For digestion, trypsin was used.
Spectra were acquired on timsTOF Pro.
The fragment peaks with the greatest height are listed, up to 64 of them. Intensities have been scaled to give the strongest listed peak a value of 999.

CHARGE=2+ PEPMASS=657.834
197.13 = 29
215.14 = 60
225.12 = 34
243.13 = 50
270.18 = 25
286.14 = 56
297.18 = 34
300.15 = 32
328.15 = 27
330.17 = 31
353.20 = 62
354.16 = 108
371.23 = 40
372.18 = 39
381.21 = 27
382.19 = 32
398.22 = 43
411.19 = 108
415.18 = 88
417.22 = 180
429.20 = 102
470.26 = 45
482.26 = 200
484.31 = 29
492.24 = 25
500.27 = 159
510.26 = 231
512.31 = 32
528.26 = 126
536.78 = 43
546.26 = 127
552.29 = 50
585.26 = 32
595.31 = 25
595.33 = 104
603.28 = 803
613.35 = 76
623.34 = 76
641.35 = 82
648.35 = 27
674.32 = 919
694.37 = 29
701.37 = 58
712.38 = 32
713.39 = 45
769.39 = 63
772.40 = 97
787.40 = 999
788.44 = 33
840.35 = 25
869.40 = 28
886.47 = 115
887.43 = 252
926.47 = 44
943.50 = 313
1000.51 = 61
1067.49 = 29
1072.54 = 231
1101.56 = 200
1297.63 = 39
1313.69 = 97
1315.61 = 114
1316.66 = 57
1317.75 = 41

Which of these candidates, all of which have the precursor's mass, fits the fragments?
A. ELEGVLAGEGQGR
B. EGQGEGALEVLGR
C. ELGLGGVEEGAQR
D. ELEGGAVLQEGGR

A (ELEGVLAGEGQGR). The b and y ions that match come to 15 for A, 0 for B, 5 for C and 8 for D.

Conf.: 99%
Peak identities: 417.22 y4; 546.26 y5; 603.28 y6; 674.32 y7; 787.40 y8; 886.47 y9; 943.50 y10; 1072.54 y11; 536.78 y11^2; 243.13 b2; 372.18 b3; 429.20 b4; 528.26 b5; 641.35 b6; 712.38 b7; 769.39 y8-H2O; 926.47 y10-NH3; 225.12 b2-H2O; 354.16 b3-H2O; 411.19 b4-H2O; 510.26 b5-H2O; 623.34 b6-H2O; 694.37 b7-H2O; 215.14 a2; 500.27 a5; 613.35 a6; 270.18 internal GVL; 286.14 internal EGV; 300.15 internal LEG